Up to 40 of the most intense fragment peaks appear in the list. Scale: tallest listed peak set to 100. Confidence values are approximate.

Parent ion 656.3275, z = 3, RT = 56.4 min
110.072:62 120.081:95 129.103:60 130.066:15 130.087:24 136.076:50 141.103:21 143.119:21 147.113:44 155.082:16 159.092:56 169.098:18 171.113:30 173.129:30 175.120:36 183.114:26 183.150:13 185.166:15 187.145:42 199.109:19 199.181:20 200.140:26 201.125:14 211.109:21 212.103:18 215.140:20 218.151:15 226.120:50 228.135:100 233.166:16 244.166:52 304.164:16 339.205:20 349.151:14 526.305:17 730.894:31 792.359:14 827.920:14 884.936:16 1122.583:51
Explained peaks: 120.081 immonium F; 129.103 y1-H2O; 244.166 y2; 147.113 y1; 171.113 a2; 130.087 y1-NH3; 199.109 b2; 526.305 y5; 884.936 y15²⁺; 827.920 y14²⁺; 349.151 NSF internal
Candidates, best first:
1) TPNSFILQQFENPANPK, carrying a sodium ion in place of a proton (+21.982 Da) at an undetermined site [40%]
Observed mass: 1965.961 Da

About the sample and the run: Proteolytic enzyme: trypsin. How were the ions fragmented? By HCD.